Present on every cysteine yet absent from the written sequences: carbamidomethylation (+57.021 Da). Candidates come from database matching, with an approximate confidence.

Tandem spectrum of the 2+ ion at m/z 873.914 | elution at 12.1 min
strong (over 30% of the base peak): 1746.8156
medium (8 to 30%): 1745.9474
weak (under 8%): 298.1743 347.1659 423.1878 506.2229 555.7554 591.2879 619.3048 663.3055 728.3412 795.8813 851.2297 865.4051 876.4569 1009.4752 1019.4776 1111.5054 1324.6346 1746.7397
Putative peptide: ASYTTLTSGHHLMGDR, very likely
Modifications: none; Chemical formula: C73H115N23O25S; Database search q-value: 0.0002; Species: Akkermansia muciniphila; Cleavage: one end was not made by the enzyme; Order not fixed by the main ion series: A1-T4, T5-L6, T7-G9, L12-M13, G14-R16
Fragment ions: prec at 1746.8156; y(7) at 865.4051; y(6) at 728.3412; y(3) at 347.1659; y(12) at 1324.6346; y(10)++ at 555.7554; b(5)-H2O at 506.2229; b(6)-H2O at 619.3048; b(4) at 423.1878; b(10) at 1019.4776; y(5) at 591.2879

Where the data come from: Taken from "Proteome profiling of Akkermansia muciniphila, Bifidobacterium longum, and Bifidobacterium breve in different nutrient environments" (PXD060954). Species: Akkermansia muciniphila ATCC BAA-835. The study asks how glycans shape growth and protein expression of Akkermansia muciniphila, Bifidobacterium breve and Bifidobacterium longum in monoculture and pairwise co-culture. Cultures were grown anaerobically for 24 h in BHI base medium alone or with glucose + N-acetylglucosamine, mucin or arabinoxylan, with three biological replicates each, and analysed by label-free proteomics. Sample conditions: strain: ATCC BAA-835; treatment: monoculture; medium: BHI base medium; material: cell pellet; time: 24 h. Protein cleavage by trypsin. Acquisition was done on timsTOF Pro.